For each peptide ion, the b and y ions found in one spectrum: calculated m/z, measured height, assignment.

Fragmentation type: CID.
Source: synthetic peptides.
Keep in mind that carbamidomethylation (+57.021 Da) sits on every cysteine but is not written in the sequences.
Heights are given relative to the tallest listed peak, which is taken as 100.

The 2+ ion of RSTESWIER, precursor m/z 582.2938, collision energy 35
175.119 Th, 21 y1
244.140 Th, 3 b2
302.166 Th, 1 y4(2+)
304.162 Th, 3 y2
345.188 Th, 3 b3
374.175 Th, 1 b6(2+)
410.203 Th, 1 y6(2+)
417.246 Th, 4 y3
460.727 Th, 1 y7(2+)
474.231 Th, 36 b4
495.238 Th, 1 b8(2+)
504.243 Th, 1 y8(2+)
561.263 Th, 18 b5
603.325 Th, 6 y4
690.357 Th, 53 y5
747.342 Th, 31 b6
819.400 Th, 5 y6
860.426 Th, 47 b7
920.447 Th, 18 y7
989.469 Th, 100 b8
1007.479 Th, 45 y8

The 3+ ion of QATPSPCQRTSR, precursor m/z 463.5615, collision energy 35
175.119 Th, 1 y1
182.103 Th, 4 y3(2+)
200.103 Th, 7 b2
260.154 Th, 1 y4(2+)
262.151 Th, 1 y2
301.151 Th, 4 b3
324.183 Th, 1 y5(2+)
363.199 Th, 1 y3
398.203 Th, 1 b4
404.198 Th, 1 y6(2+)
452.725 Th, 82 y7(2+)
496.241 Th, 22 y8(2+)
519.300 Th, 1 y4
544.767 Th, 100 y9(2+)
564.267 Th, 1 b10(2+)
582.288 Th, 1 b6
595.291 Th, 56 y10(2+)
607.783 Th, 1 b11(2+)
630.809 Th, 7 y11(2+)
647.358 Th, 1 y5
870.377 Th, 1 b8
991.474 Th, 1 y8

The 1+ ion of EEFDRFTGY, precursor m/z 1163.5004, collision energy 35
340.150 Th, 1 y3
406.161 Th, 1 b3
487.219 Th, 1 y4
521.188 Th, 1 b4
643.320 Th, 100 y5
677.289 Th, 16 b5
758.347 Th, 5 y6
824.357 Th, 5 b6
905.415 Th, 70 y7
925.405 Th, 22 b7
982.427 Th, 30 b8
1034.458 Th, 43 y8

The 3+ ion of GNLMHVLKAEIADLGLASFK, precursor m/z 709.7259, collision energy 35
277.131 Th, 1 b5(2+)
283.171 Th, 1 y5(2+)
285.156 Th, 9 b3
294.181 Th, 7 y2
368.224 Th, 3 y7(2+)
381.213 Th, 18 y3
383.207 Th, 2 b7(2+)
416.196 Th, 4 b4
447.255 Th, 6 b8(2+)
452.250 Th, 16 y4
461.256 Th, 4 y9(2+)
482.773 Th, 16 b9(2+)
517.798 Th, 4 y10(2+)
547.295 Th, 35 b10(2+)
553.255 Th, 14 b5
565.334 Th, 12 y5
582.319 Th, 5 y11(2+)
603.837 Th, 26 b11(2+)
622.356 Th, 89 y6
639.355 Th, 45 b12(2+)
652.324 Th, 33 b6
681.885 Th, 26 y13(2+)
696.869 Th, 58 b13(2+)
735.440 Th, 39 y7
738.427 Th, 20 y14(2+)
753.411 Th, 51 b14(2+)
765.408 Th, 47 b7
781.922 Th, 10 b15(2+)
787.961 Th, 24 y15(2+)
838.464 Th, 22 b16(2+)
850.467 Th, 71 y8
856.491 Th, 68 y16(2+)
873.982 Th, 37 b17(2+)
893.503 Th, 14 b8
917.498 Th, 20 b18(2+)
921.504 Th, 100 y9
922.011 Th, 100 y17(2+)
964.540 Th, 15 b9
978.553 Th, 11 y18(2+)
991.032 Th, 9 b19(2+)
1034.588 Th, 34 y10
1035.574 Th, 16 y19(2+)
1093.582 Th, 8 b10
1163.631 Th, 9 y11
1206.666 Th, 3 b11
1234.668 Th, 9 y12
1277.703 Th, 1 b12
1362.763 Th, 1 y13
1392.730 Th, 1 b13
1475.847 Th, 1 y14
1505.814 Th, 1 b14
1562.836 Th, 1 b15

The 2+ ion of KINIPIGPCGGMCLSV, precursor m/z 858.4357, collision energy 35
242.186 Th, 1 b2
318.202 Th, 1 y3
356.229 Th, 3 b3
417.266 Th, 1 b8(2+)
469.313 Th, 56 b4
478.233 Th, 3 y4
497.281 Th, 1 b9(2+)
554.303 Th, 1 b11(2+)
566.366 Th, 2 b5
609.273 Th, 2 y5
619.823 Th, 1 b12(2+)
666.295 Th, 2 y6
679.450 Th, 46 b6
699.838 Th, 7 b13(2+)
723.316 Th, 8 y7
736.472 Th, 12 b7
756.380 Th, 34 b14(2+)
799.896 Th, 40 b15(2+)
833.524 Th, 5 b8
883.347 Th, 2 y8
980.400 Th, 12 y9
993.555 Th, 7 b9
1037.421 Th, 54 y10
1050.576 Th, 4 b10
1107.598 Th, 3 b11
1150.505 Th, 3 y11
1238.638 Th, 9 b12
1247.558 Th, 100 y12
1360.642 Th, 4 y13
1398.669 Th, 3 b13
1474.685 Th, 2 y14
1511.753 Th, 1 b14
1587.769 Th, 1 y15
1598.785 Th, 1 b15